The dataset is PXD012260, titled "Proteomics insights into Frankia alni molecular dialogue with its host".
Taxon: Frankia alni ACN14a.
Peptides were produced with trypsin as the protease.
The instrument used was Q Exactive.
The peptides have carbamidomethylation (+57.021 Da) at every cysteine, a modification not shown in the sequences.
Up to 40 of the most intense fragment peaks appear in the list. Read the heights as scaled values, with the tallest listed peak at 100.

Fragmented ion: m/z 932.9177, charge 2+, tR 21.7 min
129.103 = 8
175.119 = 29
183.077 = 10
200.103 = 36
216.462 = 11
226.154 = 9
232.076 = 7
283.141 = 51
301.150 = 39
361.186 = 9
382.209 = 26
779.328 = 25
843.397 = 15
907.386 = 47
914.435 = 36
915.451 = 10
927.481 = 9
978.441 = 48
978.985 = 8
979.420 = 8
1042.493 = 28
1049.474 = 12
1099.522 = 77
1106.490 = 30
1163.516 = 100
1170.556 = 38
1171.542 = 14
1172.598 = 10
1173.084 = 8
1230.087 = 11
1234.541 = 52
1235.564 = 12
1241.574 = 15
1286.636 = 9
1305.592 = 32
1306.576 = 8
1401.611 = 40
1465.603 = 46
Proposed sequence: AQTVCAAGGAAGAGAEEM(ox)AR (0.99)
PTMs: oxidation on M18
Formula: C72H121N25O29S2
Precursor mass error: +0.3 ppm
Matched intensity: 76%
Bond coverage: 12 of 19
Protein match: Cysteine--tRNA ligase (cysS1, Q0RBP0)
Taxon: Frankia alni
Precursor neutral mass: 1863.821 Da
Order taken from the database: A1-Q2, G12-A13, G14-A19
Peak annotations:
175.119 → y1
183.077 → b2-NH3
200.103 → b2
232.076 → internal-CA
283.141 → b3-H2O
301.150 → b3
382.209 → b4-H2O
779.328 → y7
843.397 → y9-CH4SO
907.386 → y9
914.435 → y10-CH4SO
978.441 → y10
1042.493 → y12-CH4SO
1049.474 → y11
1106.490 → y12
1163.516 → y13
1170.556 → y14-CH4SO
1234.541 → y14
1305.592 → y15
1401.611 → y16-CH4SO
1465.603 → y16